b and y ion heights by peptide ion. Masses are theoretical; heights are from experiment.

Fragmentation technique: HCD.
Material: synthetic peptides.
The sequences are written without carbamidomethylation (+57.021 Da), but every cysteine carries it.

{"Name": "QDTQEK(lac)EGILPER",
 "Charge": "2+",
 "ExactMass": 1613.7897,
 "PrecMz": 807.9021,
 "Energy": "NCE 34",
 "mz": [175.119, 244.093, 304.162, 345.140, 401.214, 473.199, 514.298, 602.242, 627.382, 684.404, 813.446, 1013.563, 1142.605, 1214.590, 1270.664, 1371.711, 1486.738],
 "i": [39.0, 12.3, 3.8, 10.1, 100.0, 2.1, 48.4, 4.4, 6.6, 63.2, 45.1, 51.1, 39.3, 2.4, 12.9, 22.1, 8.1],
 "assignment": ["y1", "b2", "y2", "b3", "y3", "b4", "y4", "b5", "y5", "y6", "y7", "y8", "y9", "b10", "y10", "y11", "y12"]}

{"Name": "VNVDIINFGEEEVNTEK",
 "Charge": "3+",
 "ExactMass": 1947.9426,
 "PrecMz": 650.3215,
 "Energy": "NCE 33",
 "mz": [147.113, 214.119, 276.155, 313.187, 377.203, 428.214, 491.246, 541.298, 590.314, 654.382, 719.357, 768.425, 848.400, 972.515, 977.442, 1034.464, 1181.532, 1295.575],
 "i": [42.2, 100.0, 31.3, 15.1, 30.3, 36.6, 64.6, 51.5, 46.2, 20.4, 36.8, 23.1, 54.9, 6.5, 31.2, 66.3, 18.3, 9.4],
 "assignment": ["y1", "b2", "y2", "b3", "y3", "b4", "y4", "b5", "y5", "b6", "y6", "b7", "y7", "b9", "y8", "y9", "y10", "y11"]}

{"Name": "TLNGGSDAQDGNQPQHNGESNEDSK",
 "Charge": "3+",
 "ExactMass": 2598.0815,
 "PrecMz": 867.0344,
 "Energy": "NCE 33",
 "mz": [215.139, 234.145, 349.172, 808.332, 865.353, 867.875],
 "i": [8.2, 11.1, 4.3, 4.3, 8.0, 100.0],
 "assignment": ["b2", "y2", "y3", "y7", "y8", "b17(2+)"]}

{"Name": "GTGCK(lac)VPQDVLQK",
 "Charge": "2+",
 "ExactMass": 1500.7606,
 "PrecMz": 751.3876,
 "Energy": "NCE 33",
 "mz": [147.113, 159.076, 275.171, 376.129, 388.255, 414.235, 450.716, 487.324, 602.351, 730.409, 827.462, 926.531, 1126.647],
 "i": [5.9, 3.0, 4.5, 1.1, 8.4, 1.7, 0.8, 6.5, 5.0, 1.8, 100.0, 19.7, 6.4],
 "assignment": ["y1", "b2", "y2", "b4", "y3", "y7(2+)", "b8(2+)", "y4", "y5", "y6", "y7", "y8", "y9"]}

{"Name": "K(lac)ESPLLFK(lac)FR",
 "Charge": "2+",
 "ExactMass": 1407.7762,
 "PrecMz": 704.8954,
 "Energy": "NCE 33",
 "mz": [175.119, 322.187, 330.166, 417.198, 448.274, 496.800, 514.251, 522.303, 540.316, 627.335, 669.372, 740.419, 782.456, 887.487, 895.540, 992.593, 1079.625, 1208.667],
 "i": [8.6, 7.8, 26.1, 40.7, 0.3, 5.8, 0.5, 15.1, 2.3, 2.2, 36.9, 1.6, 33.9, 1.4, 13.7, 83.5, 100.0, 22.4],
 "assignment": ["y1", "y2", "b2", "b3", "y6(2+)", "y7(2+)", "b4", "y3", "y8(2+)", "b5", "y4", "b6", "y5", "b7", "y6", "y7", "y8", "y9"]}

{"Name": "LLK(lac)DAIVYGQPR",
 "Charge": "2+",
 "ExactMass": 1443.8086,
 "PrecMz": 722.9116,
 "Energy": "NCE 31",
 "mz": [175.119, 227.175, 272.172, 400.230, 427.292, 452.256, 457.252, 542.318, 609.828, 613.356, 620.315, 719.383, 726.440, 832.468, 903.505, 988.571, 1018.532, 1045.593, 1173.651, 1218.648, 1331.732],
 "i": [16.3, 36.1, 36.1, 10.5, 36.7, 0.4, 37.1, 8.7, 1.5, 15.0, 86.9, 93.5, 4.1, 42.6, 49.0, 3.0, 100.0, 1.1, 0.2, 52.1, 0.5],
 "assignment": ["y1", "b2", "y2", "y3", "b3", "y8(2+)", "y4", "b4", "y10(2+)", "b5", "y5", "y6", "b6", "y7", "y8", "b8", "y9", "b9", "b10", "y10", "y11"]}

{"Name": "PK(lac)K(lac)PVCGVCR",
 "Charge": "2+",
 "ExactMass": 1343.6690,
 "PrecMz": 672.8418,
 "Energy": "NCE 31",
 "mz": [175.119, 298.176, 326.139, 347.710, 427.726, 456.236, 491.239, 498.292, 595.345, 651.270, 694.413, 911.466, 1047.507, 1170.565],
 "i": [14.1, 100.0, 0.6, 0.2, 0.7, 0.3, 0.9, 87.0, 0.8, 0.3, 3.0, 3.4, 0.2, 0.2],
 "assignment": ["y1", "b2", "y5(2+)", "b5(2+)", "b6(2+)", "b7(2+)", "y4", "b3", "b4", "y5", "b5", "b7", "y8", "b9"]}

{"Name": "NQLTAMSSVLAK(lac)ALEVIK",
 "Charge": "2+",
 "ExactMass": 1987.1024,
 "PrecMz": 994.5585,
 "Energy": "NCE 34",
 "mz": [147.113, 243.109, 260.197, 356.193, 359.265, 457.241, 488.308, 528.278, 601.392, 659.318, 672.429, 872.545, 943.582, 1056.666, 1155.735, 1242.767, 1329.799, 1460.839, 1531.876, 1632.924],
 "i": [19.8, 100.0, 6.2, 40.3, 10.2, 11.5, 12.8, 7.0, 11.4, 3.4, 22.2, 9.6, 12.3, 22.4, 7.0, 8.7, 21.4, 17.6, 12.9, 12.9],
 "assignment": ["y1", "b2", "y2", "b3", "y3", "b4", "y4", "b5", "y5", "b6", "y6", "y7", "y8", "y9", "y10", "y11", "y12", "y13", "y14", "y15"]}

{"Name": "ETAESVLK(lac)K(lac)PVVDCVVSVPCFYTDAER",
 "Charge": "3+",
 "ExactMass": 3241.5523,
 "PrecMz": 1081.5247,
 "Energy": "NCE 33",
 "mz": [175.119, 231.098, 302.135, 304.162, 375.199, 431.177, 490.226, 518.209, 565.801, 591.273, 614.327, 617.278, 663.861, 730.362, 754.337, 901.405, 930.478, 1130.594, 1326.715, 1817.783],
 "i": [46.3, 8.0, 12.2, 6.1, 79.0, 13.7, 10.3, 10.2, 5.5, 28.3, 4.5, 32.4, 8.3, 24.2, 38.4, 64.8, 56.1, 100.0, 14.7, 5.9],
 "assignment": ["y1", "b2", "b3", "y2", "y3", "b4", "y4", "b5", "b9(2+)", "y5", "b10(2+)", "b6", "b11(2+)", "b7", "y6", "y7", "b8", "b9", "b11", "y15"]}

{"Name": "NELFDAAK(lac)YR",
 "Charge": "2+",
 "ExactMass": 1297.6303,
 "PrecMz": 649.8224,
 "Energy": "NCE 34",
 "mz": [175.119, 244.093, 338.182, 357.177, 538.298, 609.336, 680.373, 795.400, 942.468, 1055.552],
 "i": [26.2, 72.7, 10.4, 39.2, 11.3, 24.6, 59.8, 72.9, 100.0, 54.2],
 "assignment": ["y1", "b2", "y2", "b3", "y3", "y4", "y5", "y6", "y7", "y8"]}

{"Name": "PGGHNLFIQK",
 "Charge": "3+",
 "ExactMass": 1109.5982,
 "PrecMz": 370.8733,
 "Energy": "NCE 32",
 "mz": [138.089, 147.113, 155.081, 175.085, 194.631, 212.103, 232.106, 268.166, 275.171, 288.648, 324.708, 349.162, 362.182, 388.255, 418.724, 450.259, 463.205, 478.769, 507.280, 535.324, 576.289, 648.408, 723.357, 762.451, 836.441, 899.510],
 "i": [2.3, 87.3, 4.1, 30.4, 2.8, 3.5, 100.0, 4.2, 47.1, 56.6, 0.8, 52.4, 43.4, 43.2, 6.3, 10.2, 47.9, 5.0, 28.8, 58.8, 23.4, 6.9, 40.6, 12.3, 7.3, 2.0],
 "assignment": ["y2(2+)", "y1", "b2", "b4(2+)", "y3(2+)", "b3", "b5(2+)", "y4(2+)", "y2", "b6(2+)", "y5(2+)", "b4", "b7(2+)", "y3", "b8(2+)", "y7(2+)", "b5", "y8(2+)", "y9(2+)", "y4", "b6", "y5", "b7", "y6", "b8", "y7"]}

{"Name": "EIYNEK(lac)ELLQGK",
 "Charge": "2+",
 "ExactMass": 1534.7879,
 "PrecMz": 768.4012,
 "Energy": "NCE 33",
 "mz": [147.113, 204.134, 243.134, 332.193, 406.197, 444.263, 445.277, 520.240, 558.361, 647.338, 649.283, 687.404, 849.399, 887.520, 978.441, 1016.562, 1091.526, 1130.605, 1293.668],
 "i": [17.5, 100.0, 65.3, 85.4, 5.5, 4.0, 77.9, 5.0, 54.6, 5.8, 6.0, 58.2, 11.7, 62.9, 5.0, 50.7, 2.8, 62.1, 45.3],
 "assignment": ["y1", "y2", "b2", "y3", "b3", "y7(2+)", "y4", "b4", "y5", "y10(2+)", "b5", "y6", "b6", "y7", "b7", "y8", "b8", "y9", "y10"]}

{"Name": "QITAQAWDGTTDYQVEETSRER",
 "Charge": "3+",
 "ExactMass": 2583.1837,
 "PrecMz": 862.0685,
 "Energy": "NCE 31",
 "mz": [175.119, 242.150, 304.162, 324.675, 343.198, 414.235, 503.252, 542.293, 547.295, 613.330, 648.342, 648.813, 706.326, 756.850, 777.385, 799.410, 807.374, 835.884, 893.398, 971.458, 986.438, 1005.496, 1021.956, 1085.985, 1121.504, 1172.028, 1173.553, 1205.543, 1296.618, 1512.693],
 "i": [28.5, 40.2, 8.3, 0.8, 11.1, 11.2, 5.2, 0.6, 1.1, 7.8, 5.0, 51.6, 2.1, 1.9, 6.6, 3.7, 6.8, 57.6, 56.5, 3.5, 70.4, 2.7, 100.0, 20.5, 24.5, 79.2, 30.8, 2.0, 5.1, 4.1],
 "assignment": ["y1", "b2", "y2", "y5(2+)", "b3", "b4", "y8(2+)", "b5", "y4", "b6", "y5", "y10(2+)", "y11(2+)", "y12(2+)", "y6", "b7", "y13(2+)", "y14(2+)", "y15(2+)", "b9", "y16(2+)", "y8", "y17(2+)", "y18(2+)", "y19(2+)", "y20(2+)", "b11", "b21(2+)", "y10", "y12"]}